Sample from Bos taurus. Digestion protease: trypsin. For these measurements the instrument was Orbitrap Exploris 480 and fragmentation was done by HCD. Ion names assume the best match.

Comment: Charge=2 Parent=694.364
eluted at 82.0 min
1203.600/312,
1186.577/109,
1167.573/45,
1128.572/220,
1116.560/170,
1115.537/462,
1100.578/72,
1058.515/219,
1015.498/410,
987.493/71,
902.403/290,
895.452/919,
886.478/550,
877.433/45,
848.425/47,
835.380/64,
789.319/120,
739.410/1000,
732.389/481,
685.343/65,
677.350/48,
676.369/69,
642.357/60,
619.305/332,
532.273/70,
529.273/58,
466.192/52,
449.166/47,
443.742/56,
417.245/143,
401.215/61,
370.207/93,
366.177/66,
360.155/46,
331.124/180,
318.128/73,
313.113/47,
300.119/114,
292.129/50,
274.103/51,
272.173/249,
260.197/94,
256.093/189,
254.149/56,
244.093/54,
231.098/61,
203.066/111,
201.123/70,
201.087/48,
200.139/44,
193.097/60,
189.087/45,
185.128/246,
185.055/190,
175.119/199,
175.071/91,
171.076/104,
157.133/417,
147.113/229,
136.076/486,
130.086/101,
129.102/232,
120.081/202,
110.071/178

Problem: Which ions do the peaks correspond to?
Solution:
175.119,y1
272.173,y2
401.215,y3
529.273,y4
642.357,y5
739.410,y6
370.207,y6++
886.478,y7
443.742,y7++
1203.600,y10
185.128,b2
1116.560,b10
1186.577,y10-NH3
254.149,b3-H2O
157.133,a2
300.119,internal STE-H2O
318.128,internal STE
120.081,imm(F)

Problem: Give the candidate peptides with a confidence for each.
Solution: ALSTEFPLQEPR
Probability: 99%